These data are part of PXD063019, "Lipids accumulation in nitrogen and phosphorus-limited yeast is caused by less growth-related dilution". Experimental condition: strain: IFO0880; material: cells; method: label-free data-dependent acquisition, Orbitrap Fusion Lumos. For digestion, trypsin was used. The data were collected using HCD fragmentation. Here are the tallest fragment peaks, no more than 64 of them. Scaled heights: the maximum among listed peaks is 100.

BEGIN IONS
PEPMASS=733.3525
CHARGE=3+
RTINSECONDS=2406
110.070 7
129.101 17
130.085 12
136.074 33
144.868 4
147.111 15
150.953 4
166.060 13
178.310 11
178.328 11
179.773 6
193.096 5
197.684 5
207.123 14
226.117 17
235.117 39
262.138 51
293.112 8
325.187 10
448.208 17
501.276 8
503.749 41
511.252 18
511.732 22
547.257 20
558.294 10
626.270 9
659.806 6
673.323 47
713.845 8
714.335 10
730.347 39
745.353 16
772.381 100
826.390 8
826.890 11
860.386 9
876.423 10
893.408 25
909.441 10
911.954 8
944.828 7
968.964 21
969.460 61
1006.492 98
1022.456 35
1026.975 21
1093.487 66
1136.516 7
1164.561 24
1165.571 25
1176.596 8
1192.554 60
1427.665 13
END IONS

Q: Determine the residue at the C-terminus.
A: K (lysine).

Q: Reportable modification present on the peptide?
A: Yes, the following: deamidation on N7.

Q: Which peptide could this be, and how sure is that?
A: RGSSIGN[Deamidated]GYEAVPHPQVADDK, near certain

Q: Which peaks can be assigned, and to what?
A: immonium H (110.070), y1-H2O (129.101), y1-NH3 (130.085), immonium Y (136.074), y1 (147.111), internal PH-CO (207.123), internal PQ (226.117), internal PH (235.117), y2 (262.138), internal YE (293.112), internal PQV (325.187), y4 (448.208), b5 (501.276), y9^2+ (503.749), internal PQVAD (511.252), b10^2+ (511.732), b6 (558.294), b7 (673.323), b14^2+ (713.845), b8 (730.347), y7 (772.381), b16^2+ (826.390), b16^2+ iso1 (826.890), b9 (893.408), y8 (909.441), b19^2+ (968.964), y9 (1006.492), b10 (1022.456), b11 (1093.487), a12 (1164.561), a12 iso1 (1165.571), y11 (1176.596), b12 (1192.554)

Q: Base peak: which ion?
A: That peak, m/z 772.381, is y7: the last 7 residues (PQVADDK), charge 1+.

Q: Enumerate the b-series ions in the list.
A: b5, b6, b7, b8, b9, b10, b11, b12, b14, b16 and b19.

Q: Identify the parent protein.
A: RHTO0S04e07602g1_1 (RHTO0S_04e07602g, A0A061APW7, Rhodotorula toruloides), residues 338 to 358 (other genes whose proteins hold it: 2).